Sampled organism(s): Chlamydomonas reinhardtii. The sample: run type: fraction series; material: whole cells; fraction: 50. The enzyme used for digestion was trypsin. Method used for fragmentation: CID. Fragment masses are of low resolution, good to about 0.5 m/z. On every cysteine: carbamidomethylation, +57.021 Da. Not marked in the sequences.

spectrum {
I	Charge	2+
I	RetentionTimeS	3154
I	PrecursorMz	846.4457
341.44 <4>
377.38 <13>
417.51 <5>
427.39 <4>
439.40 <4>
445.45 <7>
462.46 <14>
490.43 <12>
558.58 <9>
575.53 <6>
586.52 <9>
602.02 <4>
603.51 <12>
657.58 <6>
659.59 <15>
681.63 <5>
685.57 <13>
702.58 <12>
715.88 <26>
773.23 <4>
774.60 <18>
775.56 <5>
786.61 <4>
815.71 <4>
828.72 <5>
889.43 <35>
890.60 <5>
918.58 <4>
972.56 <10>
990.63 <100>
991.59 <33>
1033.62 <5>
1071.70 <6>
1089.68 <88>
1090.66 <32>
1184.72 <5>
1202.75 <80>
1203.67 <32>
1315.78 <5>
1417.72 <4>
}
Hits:
  FDNILVTDDLEAAKK, probability 99%
Modified residues: none; Chemical formula: C75H122N18O26; Theoretical neutral mass: 1690.8778 Da; Precursor mass error: -0.5 ppm; Backbone bonds with an ion: 11 of 14; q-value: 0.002; Protein: Calreticulin (Q9STD3); Protein positions: 331-345; Stretches of unproven order: L10-E11
Interpreted peaks:
* 377.38 = b3
* 417.51 = y4
* 445.45 = y8++
* 462.46 = a4
* 490.43 = b4
* 575.53 = a5
* 586.52 = b5-NH3
* 602.02 = y11++
* 603.51 = b5
* 659.59 = y6
* 685.57 = b6-NH3
* 702.58 = b6
* 715.88 = y13++
* 773.23 = y14++
* 774.60 = y7
* 786.61 = b7-NH3
* 889.43 = y8
* 918.58 = b8
* 972.56 = y9-H2O
* 990.63 = y9
* 991.59 = y9 M+1
* 1033.62 = b9
* 1071.70 = y10-H2O
* 1089.68 = y10
* 1090.66 = y10 M+1
* 1184.72 = y11-H2O
* 1202.75 = y11
* 1203.67 = y11 M+1
* 1315.78 = y12
* 1417.72 = b13